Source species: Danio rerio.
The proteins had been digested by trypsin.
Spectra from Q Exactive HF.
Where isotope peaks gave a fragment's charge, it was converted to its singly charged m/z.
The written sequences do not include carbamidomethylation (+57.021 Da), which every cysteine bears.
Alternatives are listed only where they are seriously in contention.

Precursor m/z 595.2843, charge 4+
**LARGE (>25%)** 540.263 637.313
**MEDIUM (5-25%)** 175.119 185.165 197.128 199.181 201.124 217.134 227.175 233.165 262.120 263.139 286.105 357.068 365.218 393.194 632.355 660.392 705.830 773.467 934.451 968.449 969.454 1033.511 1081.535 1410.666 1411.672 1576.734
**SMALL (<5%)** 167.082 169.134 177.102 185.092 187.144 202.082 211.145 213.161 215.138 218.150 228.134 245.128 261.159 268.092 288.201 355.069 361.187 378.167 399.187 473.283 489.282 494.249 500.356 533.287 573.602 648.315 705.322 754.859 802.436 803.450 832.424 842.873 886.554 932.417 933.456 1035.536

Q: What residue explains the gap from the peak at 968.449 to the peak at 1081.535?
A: The peaks are 113.086 apart, matching leucine or isoleucine (L/I) with residue mass 113.084.

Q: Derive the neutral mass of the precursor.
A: By the relation M = (m/z − 1.00728) × 4, M is 2377.108 Da.

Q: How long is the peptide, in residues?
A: Residues: 19.

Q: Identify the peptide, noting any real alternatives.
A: FNVFHWHIVDDPSFPFMSR
How sure: 99%
Other contenders: n/a

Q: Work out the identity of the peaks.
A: y5 (637.31); y4 (540.26); y3 (393.19); b11^2+ (705.83); b2 (262.12); y1 (175.12); b13-H2O (1576.73); b8 (1081.54); b11 (1410.67); b7 (968.45); internal IV-CO (185.17); y2-NH3 (245.13); b3 (361.19); internal PS (185.09); internal IV (213.16); b10^2+ (648.32); internal PS-H2O (167.08)

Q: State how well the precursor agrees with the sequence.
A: From the calculated m/z, 595.2848, an error of -0.9 ppm follows.

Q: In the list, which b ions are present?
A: b2, b3, b7, b8, b10 and b11.